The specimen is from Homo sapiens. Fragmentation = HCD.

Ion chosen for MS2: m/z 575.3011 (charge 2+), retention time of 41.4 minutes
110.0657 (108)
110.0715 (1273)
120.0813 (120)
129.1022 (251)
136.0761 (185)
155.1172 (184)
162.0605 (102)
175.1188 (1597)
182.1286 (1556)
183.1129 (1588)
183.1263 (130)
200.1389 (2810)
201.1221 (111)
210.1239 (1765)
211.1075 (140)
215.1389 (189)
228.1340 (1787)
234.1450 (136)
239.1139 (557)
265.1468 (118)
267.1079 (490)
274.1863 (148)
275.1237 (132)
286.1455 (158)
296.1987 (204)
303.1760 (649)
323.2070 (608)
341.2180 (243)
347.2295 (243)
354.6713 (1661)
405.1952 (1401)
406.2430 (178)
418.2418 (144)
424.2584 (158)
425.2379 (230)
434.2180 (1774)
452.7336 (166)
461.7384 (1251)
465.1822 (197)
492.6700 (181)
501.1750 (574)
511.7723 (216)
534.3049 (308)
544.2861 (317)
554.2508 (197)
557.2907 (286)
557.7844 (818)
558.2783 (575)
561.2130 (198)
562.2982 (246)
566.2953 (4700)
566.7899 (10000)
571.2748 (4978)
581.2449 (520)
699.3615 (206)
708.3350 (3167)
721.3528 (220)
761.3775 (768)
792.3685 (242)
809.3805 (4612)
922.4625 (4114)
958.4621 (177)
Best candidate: QVITHHMQR
Estimated confidence: 0.99
Calculated mass: 1148.5873 Da
Mass error: +0.3 ppm
Intensity explained: 82%
Bonds covered: 7 of 8
Source protein: Actin-related protein 3 (ACTR3, P61158)
Location: 366-374
Organism: Homo sapiens
Precursor neutral mass: 1148.588 Da
Residues the ladder does not order: Q1-V2
Fragment assignments:
175.1188,y1 +R
303.1760,y2 +Q
434.2180,y3 +M
571.2748,y4 +H
286.1455,y4(2+)
708.3350,y5 +H
354.6713,y5(2+)
809.3805,y6 +T
405.1952,y6(2+)
922.4625,y7 +I
461.7384,y7(2+)
228.1340,b2 +QV
341.2180,b3 +I
554.2508,y4-NH3
452.7336,y7-H2O(2+)
210.1239,b2-H2O
211.1075,b2-NH3
323.2070,b3-H2O
424.2584,b4-H2O
425.2379,b4-NH3
562.2982,b5-NH3
699.3615,b6-NH3
958.4621,b8-NH3
200.1389,a2
566.2953,parent-H2O(2+)
566.7899,parent-NH3(2+)
215.1389,IT internal
239.1139,TH internal
275.1237,HH internal
110.0715,imm(H)